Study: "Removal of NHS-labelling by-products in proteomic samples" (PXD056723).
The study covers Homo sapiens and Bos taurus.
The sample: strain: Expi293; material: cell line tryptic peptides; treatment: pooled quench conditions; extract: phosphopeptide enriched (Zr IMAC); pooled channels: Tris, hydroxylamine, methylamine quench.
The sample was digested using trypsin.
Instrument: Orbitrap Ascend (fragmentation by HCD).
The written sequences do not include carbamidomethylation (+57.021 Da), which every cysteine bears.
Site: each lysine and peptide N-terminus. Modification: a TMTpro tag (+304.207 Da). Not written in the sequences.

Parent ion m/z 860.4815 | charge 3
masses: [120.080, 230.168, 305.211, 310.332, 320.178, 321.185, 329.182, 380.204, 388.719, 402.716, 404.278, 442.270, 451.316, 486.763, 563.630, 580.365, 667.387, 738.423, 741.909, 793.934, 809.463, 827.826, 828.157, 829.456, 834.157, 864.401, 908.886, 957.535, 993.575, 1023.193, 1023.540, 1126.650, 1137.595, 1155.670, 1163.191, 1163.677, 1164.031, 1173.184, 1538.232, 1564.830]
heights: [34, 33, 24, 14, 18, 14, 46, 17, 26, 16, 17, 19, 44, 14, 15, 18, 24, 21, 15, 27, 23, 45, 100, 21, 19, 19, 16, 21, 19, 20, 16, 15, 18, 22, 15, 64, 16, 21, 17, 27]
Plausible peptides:
1) VQS(+79.97)AEKLAAALAASEK (prob. 99%)
Modifications: phosphorylation on S3
Formula: C92[13C]21H195N22[15N]6O36P
Theoretical neutral mass: 2578.4553 Da
Cleavages seen: 7 of 15
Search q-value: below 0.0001
Neutral mass: 2578.423 Da
Order not shown by the fragments: Q2-A9, S14-E15
Fragment matches:
| m/z | ion |
|---|---|
| 305.211 | whole tag |
| 404.278 | b1 |
| 451.316 | y1 |
| 667.387 | y3 |
| 738.423 | y4 |
| 793.934 | b9 2+ |
| 809.463 | y5 |
| 827.826 | prec-H3PO4 3+ |
| 828.157 | prec-H3PO4 3+ M+1 |
| 829.456 | b10 2+ |
| 993.575 | y7 |